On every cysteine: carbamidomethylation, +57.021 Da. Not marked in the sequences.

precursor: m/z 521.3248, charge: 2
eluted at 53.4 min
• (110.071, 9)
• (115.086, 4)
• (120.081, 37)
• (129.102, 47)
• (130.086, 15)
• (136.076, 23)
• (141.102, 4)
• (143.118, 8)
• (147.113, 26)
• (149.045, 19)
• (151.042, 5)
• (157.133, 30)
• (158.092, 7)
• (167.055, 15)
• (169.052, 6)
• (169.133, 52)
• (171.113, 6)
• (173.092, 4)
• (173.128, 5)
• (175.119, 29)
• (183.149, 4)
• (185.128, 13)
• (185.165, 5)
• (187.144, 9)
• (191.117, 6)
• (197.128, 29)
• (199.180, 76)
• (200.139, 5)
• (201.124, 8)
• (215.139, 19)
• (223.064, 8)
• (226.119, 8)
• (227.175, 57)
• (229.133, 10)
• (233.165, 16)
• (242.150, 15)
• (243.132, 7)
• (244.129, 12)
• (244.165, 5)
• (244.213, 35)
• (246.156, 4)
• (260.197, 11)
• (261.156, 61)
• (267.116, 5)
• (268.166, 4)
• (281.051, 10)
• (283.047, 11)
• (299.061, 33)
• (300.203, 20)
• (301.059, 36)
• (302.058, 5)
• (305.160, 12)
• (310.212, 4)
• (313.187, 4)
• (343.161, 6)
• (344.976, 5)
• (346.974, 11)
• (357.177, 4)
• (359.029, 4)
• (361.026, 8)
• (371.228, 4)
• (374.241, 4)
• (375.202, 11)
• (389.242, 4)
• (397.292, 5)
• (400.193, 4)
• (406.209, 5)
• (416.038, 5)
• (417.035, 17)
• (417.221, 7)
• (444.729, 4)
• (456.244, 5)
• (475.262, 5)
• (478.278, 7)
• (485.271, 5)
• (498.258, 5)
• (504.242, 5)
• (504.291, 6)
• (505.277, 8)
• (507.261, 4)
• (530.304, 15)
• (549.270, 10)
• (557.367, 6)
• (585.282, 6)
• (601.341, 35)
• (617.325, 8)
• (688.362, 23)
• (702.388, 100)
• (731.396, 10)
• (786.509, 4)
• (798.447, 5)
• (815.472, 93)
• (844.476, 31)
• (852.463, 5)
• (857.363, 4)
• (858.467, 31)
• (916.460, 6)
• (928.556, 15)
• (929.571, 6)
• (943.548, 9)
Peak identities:
m/z 158.092: y1-17
m/z 175.119: y1
m/z 199.180: a2
m/z 227.175: b2
m/z 313.187: AIQ internal
m/z 400.193: y3-17
m/z 417.221: y3
m/z 530.304: y4
m/z 601.341: y5
m/z 702.388: y6
m/z 798.447: y7-17
m/z 815.472: y7
m/z 928.556: y8
Suggested sequence: ILITAIQNR (confidence 0.99)
Molecular formula: C46H84N14O13; Precursor mass error: +0.8 ppm; Intensity explained: 30%; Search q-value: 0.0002; Source protein: Importin, putative (EHI_001760, C4M5I7); Residues: 178-186

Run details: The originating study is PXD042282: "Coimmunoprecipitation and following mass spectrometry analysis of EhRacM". Sampled organism(s): Entamoeba histolytica HM-1:IMSS. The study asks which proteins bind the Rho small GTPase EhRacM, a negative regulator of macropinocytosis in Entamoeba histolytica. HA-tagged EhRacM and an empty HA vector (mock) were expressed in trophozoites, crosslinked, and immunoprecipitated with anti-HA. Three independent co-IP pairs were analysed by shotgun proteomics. enzyme=trypsin. The instrument used was Orbitrap Fusion Lumos.